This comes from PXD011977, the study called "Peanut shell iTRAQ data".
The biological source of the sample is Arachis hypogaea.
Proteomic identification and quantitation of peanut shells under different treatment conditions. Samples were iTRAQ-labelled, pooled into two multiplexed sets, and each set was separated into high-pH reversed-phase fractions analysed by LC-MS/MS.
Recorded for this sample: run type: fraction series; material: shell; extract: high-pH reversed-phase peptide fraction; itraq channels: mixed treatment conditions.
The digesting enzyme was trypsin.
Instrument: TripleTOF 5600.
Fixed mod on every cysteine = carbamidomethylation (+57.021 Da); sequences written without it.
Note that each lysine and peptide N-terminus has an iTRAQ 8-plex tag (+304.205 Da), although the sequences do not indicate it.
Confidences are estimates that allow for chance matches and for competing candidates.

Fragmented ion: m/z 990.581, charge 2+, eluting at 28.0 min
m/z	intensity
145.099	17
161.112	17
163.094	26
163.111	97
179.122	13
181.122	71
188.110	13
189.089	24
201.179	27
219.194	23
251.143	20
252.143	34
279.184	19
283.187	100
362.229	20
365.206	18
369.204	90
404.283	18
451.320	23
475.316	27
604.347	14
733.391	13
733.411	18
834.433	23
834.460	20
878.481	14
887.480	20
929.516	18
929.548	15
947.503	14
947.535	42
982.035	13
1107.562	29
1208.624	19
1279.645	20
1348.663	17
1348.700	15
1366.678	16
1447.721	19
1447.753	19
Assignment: VNINANWVQSVK
Reliability: 0.60
Other contenders: AVEEYKEAK isolated at M+1 (0.05)
The fragments do not clearly separate these candidates.
Precursor neutral mass: 1979.147 Da
Peaks accounted for, taking the likeliest candidate: 451.320 is y1+, 404.283 is b1+